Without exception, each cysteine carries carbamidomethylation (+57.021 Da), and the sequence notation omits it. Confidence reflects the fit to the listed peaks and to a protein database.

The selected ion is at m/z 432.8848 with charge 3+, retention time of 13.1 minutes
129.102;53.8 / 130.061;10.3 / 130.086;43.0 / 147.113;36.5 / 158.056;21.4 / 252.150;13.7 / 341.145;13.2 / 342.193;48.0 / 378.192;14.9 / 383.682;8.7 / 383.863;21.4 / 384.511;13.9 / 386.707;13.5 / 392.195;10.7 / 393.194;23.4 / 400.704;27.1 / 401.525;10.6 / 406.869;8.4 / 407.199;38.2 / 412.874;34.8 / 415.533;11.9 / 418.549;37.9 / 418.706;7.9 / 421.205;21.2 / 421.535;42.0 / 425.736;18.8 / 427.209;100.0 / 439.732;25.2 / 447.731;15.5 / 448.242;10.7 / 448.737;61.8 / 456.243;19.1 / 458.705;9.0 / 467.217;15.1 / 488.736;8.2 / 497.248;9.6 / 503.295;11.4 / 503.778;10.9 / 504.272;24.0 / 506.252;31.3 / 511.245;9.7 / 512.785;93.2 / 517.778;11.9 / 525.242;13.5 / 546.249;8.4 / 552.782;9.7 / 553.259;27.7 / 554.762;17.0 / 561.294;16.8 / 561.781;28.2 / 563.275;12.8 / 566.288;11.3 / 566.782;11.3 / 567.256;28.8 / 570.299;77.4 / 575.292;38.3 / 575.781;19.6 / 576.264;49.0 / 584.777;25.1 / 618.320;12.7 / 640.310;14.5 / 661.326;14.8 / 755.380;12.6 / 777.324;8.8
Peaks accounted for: 147.11 y(1)+ | 503.30 y(4)+ | 252.15 y(4)++ | 618.32 y(5)+ | 755.38 y(6)+ | 378.19 y(6)++ | 456.24 y(7)++ | 512.79 y(8)++ | 342.19 y(8)+++ | 570.30 y(9)++ | 158.06 b(1)+ | 511.25 b(8)++ | 129.10 y(1)-H2O+ | 130.09 y(1)-NH3+ | 447.73 y(7)-NH3++ | 503.78 y(8)-H2O++ | 504.27 y(8)-NH3++ | 561.29 y(9)-H2O++ | 561.78 y(9)-NH3++ | 525.24 b(4)-NH3+ | 777.32 b(6)-NH3+ | 467.22 b(7)-NH3++ | 567.26 b(9)-NH3++ | 130.06 a(1)+ | 427.21 p-NH3+++
Hits:
1. (carb)-NDIRHDRAEK, highly likely, 85%
2. none of these, less likely, 15%
Molecular formula: C51H85N21O19 | Mass error: -0.4 ppm | Intensity explained: 48% | Cleavages seen: 8 of 9 | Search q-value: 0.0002 | Protein: Uncharacterized protein LOC113496134 (LOC113496134, A0A7E5VRY9) | Protein positions: 913-922 | Order not shown by the fragments: R7-A8

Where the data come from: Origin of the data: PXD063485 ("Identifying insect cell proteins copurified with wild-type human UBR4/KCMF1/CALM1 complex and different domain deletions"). Taxon: Trichoplusia ni. The sample: strain: High Five cells; material: purified recombinant human UBR4/KCMF1/CALM1 complex with copurified insect proteins; extract: HisTrap affinity and size-exclusion purification. Digest: trypsin. Acquisition details: instrument Orbitrap Exploris 480, fragmentation HCD.